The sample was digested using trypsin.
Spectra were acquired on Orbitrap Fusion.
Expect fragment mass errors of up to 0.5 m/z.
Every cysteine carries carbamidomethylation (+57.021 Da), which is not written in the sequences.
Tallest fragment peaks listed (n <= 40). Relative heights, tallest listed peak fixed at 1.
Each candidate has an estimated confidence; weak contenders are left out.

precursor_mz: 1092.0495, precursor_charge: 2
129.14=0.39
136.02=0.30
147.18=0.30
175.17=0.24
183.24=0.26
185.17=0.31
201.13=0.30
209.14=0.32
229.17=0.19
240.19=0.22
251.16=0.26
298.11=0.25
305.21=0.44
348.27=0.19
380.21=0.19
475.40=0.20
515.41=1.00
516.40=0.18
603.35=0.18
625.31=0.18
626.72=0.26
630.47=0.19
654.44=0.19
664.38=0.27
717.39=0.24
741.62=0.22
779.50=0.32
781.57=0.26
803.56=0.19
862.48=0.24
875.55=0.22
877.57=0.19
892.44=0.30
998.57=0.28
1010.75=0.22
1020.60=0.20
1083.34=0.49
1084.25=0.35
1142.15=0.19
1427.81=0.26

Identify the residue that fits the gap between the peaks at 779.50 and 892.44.
For a gap of 112.94, the match is leucine or isoleucine (L/I), with residue mass 113.08.

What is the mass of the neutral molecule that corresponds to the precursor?
Taking the proton mass 1.00728 off the m/z and then multiplying by 2 gives 2182.084 Da.

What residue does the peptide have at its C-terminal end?
Lysine, i.e. K.

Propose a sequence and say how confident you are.
HANNNIDIQEFMIQPISAK [99%]

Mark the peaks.
y(5) = 515.41; p-H2O(2+) = 1083.34; y(3) = 305.21; y(1)-H2O = 129.14; b(2) = 209.14; b(7) = 779.50; y(2)-NH3 = 201.13; b(8) = 892.44; y(1) = 147.18; b(6) = 664.38; b(12) = 1427.81; b(8)-NH3 = 875.55; b(9) = 1020.60; y(5) iso1 = 516.40

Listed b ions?
b2, b6, b7, b8, b9 and b12.

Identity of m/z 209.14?
Identity of m/z 209.14: b(2) - the first 2 residues (HA), charge 1+.

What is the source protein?
Enolase (eno, P57492), residues 159 to 177.

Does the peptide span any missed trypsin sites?
None.